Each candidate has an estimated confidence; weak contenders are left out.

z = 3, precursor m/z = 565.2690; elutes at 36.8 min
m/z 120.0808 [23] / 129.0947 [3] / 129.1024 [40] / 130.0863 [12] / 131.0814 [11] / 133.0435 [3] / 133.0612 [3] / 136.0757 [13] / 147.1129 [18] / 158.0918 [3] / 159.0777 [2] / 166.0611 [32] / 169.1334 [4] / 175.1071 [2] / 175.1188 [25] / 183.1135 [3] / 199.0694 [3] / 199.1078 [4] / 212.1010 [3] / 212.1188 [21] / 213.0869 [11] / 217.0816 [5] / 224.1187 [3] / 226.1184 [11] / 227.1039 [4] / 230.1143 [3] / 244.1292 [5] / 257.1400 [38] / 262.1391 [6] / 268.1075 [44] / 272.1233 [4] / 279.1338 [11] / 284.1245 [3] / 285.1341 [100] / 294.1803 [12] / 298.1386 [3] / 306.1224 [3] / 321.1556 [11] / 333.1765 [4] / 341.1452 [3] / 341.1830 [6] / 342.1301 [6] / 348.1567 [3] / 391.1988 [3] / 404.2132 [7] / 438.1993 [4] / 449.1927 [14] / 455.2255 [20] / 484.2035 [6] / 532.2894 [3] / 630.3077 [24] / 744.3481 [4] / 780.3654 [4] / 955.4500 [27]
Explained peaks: imm F = 120.0808, y1-H2O = 129.1024, y1-NH3 = 130.0863, y1 = 147.1129, internal PE-CO = 199.1078, internal NP = 212.1010, internal PD = 213.0869, internal PE = 227.1039, y2-H2O = 244.1292, a2 = 257.1400, y2 = 262.1391, internal EAA = 272.1233, b2 = 285.1341, internal PEA = 298.1386, y3 = 333.1765, internal NPE = 341.1452, internal PDK = 341.1830, y4 = 404.2132, internal PDKN = 455.2255, internal PEAAD = 484.2035, y6 = 630.3077, y7 = 744.3481, y9 = 955.4500
Proposed sequence: FHPDKNPNNPEAADK
Confidence: 99%
Formula: C73H108N22O25 | Backbone bonds with an ion: 8 of 14 | From protein: DnaJ homolog subfamily C member 5 (dnajc5ab, E7FF34) | Protein's organism: Danio rerio | Neutral mass: 1692.785 Da | Order not shown by the fragments: F1-H2, P3-N6, P7-N8, P10-E11

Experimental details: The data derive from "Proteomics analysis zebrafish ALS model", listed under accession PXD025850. The analysed material came from Danio rerio. The sample: material: whole larvae; time: 6 days post fertilization. Peptides were produced with trypsin as the protease. The peptides were measured on Q Exactive.